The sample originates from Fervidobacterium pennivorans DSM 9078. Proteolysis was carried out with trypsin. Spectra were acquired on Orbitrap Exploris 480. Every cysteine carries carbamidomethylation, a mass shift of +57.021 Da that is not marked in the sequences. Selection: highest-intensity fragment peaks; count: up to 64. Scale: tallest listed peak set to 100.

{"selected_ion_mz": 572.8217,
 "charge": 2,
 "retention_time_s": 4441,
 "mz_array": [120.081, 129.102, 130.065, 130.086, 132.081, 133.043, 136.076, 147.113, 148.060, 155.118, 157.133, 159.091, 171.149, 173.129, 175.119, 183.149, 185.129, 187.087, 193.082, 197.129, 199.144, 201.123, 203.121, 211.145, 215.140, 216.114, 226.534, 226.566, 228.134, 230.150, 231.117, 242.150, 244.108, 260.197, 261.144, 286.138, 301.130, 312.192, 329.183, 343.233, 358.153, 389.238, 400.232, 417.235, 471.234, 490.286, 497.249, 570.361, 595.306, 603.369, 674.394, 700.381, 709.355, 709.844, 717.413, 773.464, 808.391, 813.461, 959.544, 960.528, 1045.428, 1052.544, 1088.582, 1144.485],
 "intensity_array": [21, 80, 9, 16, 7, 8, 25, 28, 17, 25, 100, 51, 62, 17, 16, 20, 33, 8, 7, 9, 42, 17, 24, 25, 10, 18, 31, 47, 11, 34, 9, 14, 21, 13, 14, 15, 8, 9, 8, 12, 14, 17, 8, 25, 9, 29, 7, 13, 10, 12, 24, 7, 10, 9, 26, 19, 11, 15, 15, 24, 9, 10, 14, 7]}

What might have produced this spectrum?
  ALGWNITKIE | 0.99

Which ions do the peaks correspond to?
y1 (148.060) | y2 (261.144) | y3 (389.238) | y4 (490.286) | y5 (603.369) | y6 (717.413) | b2 (185.129) | b3 (242.150) | y6-NH3 (700.381) | a2 (157.133) | internal NIT (329.183) | internal ITK (343.233) | internal LGWN (471.234) | Imm-W (159.091)

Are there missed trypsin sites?
The missed-cleavage count is 1, with no cut after K8.

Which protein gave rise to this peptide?
Uncharacterized protein (Ferpe_1990, H9UEU5), residues 208 to 217.

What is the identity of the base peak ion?
m/z 157.133, ion a2, the first 2 residues (AL), charge 1+, minus CO.